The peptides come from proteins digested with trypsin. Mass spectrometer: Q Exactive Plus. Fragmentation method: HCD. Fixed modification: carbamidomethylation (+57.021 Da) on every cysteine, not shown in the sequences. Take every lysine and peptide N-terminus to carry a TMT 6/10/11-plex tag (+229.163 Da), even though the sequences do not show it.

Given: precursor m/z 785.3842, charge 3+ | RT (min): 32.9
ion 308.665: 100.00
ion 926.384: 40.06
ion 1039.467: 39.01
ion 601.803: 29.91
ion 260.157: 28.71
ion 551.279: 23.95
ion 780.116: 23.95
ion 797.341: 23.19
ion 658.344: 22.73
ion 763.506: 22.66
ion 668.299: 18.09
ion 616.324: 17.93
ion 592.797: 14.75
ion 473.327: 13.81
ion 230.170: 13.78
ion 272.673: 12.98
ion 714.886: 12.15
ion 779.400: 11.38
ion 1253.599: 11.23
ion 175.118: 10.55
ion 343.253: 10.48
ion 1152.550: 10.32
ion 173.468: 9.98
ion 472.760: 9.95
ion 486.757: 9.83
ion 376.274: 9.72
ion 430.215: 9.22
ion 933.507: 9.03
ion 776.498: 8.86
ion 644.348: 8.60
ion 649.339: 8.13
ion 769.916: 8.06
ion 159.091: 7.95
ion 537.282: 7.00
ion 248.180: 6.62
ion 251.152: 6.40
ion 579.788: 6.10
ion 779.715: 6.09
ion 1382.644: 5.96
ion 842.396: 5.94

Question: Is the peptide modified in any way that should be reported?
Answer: Yes. On the peptide: deamidation on N3.

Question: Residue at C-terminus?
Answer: Arginine, symbol R.

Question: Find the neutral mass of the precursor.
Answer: Applying (m/z − 1.00728) × 3 yields 2353.131 Da.

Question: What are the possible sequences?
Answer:
1. RDN(deam)GWIETLLEESYNER (0.99)

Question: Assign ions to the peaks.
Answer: 159.09 -> imm(W), 175.12 -> y1, 230.17 -> tag ion, 251.15 -> b2++, 308.67 -> b3++, 430.22 -> b5++, 486.76 -> b6++, 551.28 -> b7++, 592.80 -> b8-H2O++, 601.80 -> b8++, 616.32 -> b3, 649.34 -> b9-H2O++, 658.34 -> b9++, 668.30 -> y5, 714.89 -> b10++, 779.40 -> b11++, 779.72 -> parent-NH3+++, 797.34 -> y6, 842.40 -> b5-NH3, 926.38 -> y7, 1039.47 -> y8, 1152.55 -> y9, 1253.60 -> y10, 1382.64 -> y11

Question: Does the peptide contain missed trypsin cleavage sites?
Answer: The enzyme failed to cut after R1, giving a count of 1.

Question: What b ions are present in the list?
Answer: b2, b3, b5, b6, b7, b8, b9, b10 and b11.

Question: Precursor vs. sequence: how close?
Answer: m/z calculated: 785.3869. Resulting error: -3.5 ppm.

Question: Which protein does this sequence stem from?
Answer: Alternative oxidase (CTHT_0031430, G0S4L5, Chaetomium thermophilum), residues 50 to 66.